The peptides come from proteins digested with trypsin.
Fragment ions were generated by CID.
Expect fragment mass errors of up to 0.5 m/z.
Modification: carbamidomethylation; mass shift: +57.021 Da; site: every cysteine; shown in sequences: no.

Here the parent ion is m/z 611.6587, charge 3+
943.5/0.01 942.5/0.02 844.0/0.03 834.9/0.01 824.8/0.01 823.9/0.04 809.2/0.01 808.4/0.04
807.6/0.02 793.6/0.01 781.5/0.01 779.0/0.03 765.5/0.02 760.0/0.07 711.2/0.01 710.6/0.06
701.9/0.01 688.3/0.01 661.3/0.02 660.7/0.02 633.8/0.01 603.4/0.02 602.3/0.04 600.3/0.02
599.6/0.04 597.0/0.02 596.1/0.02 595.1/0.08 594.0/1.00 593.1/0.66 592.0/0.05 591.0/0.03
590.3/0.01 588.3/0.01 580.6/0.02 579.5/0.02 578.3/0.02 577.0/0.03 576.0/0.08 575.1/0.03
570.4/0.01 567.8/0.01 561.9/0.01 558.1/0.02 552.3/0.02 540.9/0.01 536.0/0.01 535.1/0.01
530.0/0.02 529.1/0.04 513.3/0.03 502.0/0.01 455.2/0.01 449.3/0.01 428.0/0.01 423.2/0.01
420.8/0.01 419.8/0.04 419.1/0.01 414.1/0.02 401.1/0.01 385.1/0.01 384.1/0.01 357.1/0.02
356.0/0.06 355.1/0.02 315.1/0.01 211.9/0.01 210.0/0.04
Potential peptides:
1. DAGAVVPTSFEALESVIK 0.90
Modified residues: none
Residues whose order the peaks leave open: D1-A4, P7-I17
Interpreted peaks: b6 = 513.3, y13^2+ = 710.6, y14^2+ = 760.0, b17^2+ = 844.0